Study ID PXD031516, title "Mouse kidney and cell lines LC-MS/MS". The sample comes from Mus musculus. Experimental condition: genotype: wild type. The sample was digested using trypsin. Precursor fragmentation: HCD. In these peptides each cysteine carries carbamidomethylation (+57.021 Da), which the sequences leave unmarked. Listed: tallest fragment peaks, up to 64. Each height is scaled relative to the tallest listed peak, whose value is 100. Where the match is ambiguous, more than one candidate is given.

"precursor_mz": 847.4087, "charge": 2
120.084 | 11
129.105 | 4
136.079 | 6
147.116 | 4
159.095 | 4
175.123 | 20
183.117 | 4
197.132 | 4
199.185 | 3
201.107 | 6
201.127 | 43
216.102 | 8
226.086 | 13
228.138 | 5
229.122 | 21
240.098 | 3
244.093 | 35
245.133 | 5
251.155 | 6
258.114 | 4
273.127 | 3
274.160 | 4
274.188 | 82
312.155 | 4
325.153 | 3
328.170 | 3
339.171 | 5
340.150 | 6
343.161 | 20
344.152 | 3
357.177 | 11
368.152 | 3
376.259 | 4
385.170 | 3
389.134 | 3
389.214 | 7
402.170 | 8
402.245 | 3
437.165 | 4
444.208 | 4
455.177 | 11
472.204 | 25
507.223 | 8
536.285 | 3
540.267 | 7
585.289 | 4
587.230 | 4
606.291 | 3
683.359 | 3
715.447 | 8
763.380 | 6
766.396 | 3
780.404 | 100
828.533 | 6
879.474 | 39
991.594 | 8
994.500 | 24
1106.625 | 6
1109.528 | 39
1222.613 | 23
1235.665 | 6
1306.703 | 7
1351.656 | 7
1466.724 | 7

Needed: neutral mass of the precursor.
1692.803 Da, i.e. (m/z − 1.00728) × 2.

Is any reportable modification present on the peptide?
No.

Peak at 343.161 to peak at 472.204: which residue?
The step is 129.043; glutamate (E) has residue mass 129.043 and matches it.

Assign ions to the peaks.
244.093: int NE
274.188: y2
312.155: int DVP
325.153: b3-H2O
343.161: b3
357.177: int LNE
389.214: y3
444.208: a4
455.177: b4-NH3
472.204: b4
507.223: int PFFD
536.285: y4
585.289: b5
606.291: int PFFDV
683.359: y5
763.380: y6-NH3
780.404: y6
879.474: y7
994.500: y8
1109.528: y9
1222.613: y10
1351.656: y11

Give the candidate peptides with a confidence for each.
DLNELDDVPFFDVR
How sure: 99%
Runners-up: none